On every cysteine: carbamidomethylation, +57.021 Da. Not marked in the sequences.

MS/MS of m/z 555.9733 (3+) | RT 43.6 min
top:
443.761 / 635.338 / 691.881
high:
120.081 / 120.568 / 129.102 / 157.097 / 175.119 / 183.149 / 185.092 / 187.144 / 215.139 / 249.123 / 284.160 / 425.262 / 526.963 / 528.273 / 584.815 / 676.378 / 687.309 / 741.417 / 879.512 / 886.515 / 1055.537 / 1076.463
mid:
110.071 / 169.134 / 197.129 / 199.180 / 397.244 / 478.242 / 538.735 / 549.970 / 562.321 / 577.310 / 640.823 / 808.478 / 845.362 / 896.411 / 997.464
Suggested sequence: SPVLTLGSTTFHHIR - secure, 99%
Modifications: none
Calculated monoisotopic mass: 1664.8998 Da
Precursor neutral mass: 1664.898 Da
Order not shown by the fragments: G7-F11, H13-I14
What each peak is: 110.071 H immonium; 120.081 F immonium; 157.097 a2; 169.134 int(PV-CO); 175.119 y1; 185.092 b2; 187.144 int(LT-CO); 197.129 int(PV); 215.139 int(LT); 249.123 int(TF); 284.160 b3; 397.244 b4; 425.262 y3; 526.963 y14(3+); 528.273 y9(2+); 549.970 prec-H2O(3+); 562.321 y4; 584.815 y10(2+); 635.338 y11(2+); 691.881 y12(2+); 741.417 y13(2+); 1055.537 y9

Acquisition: The protease used was trypsin. Note that the instrument was Orbitrap Ascend.